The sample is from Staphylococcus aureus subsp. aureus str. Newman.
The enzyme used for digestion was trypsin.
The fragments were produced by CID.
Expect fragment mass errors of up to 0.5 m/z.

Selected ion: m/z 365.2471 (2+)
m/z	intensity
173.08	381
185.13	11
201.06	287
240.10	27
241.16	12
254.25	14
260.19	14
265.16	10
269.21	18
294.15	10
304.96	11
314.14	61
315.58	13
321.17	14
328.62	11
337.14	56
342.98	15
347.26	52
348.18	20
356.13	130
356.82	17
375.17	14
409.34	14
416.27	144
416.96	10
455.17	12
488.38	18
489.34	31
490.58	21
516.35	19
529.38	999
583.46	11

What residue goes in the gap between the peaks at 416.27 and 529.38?
The distance between the peaks is 113.11, which fits the residue mass of leucine or isoleucine (L/I), 113.08.

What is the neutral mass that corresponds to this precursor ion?
728.480 Da; that is (m/z − 1.00728) times 2.

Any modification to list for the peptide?
No, nothing to report.

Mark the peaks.
416.27 = y4, 529.38 = y5, 201.06 = b2, 314.14 = b3, 173.08 = a2, 356.13 = p-H2O 2+

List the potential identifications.
SLLGVLK
Estimated confidence: fairly high

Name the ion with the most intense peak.
The peak at m/z 529.38 is assigned to y5, which represents the last 5 residues (LGVLK), charge 1+.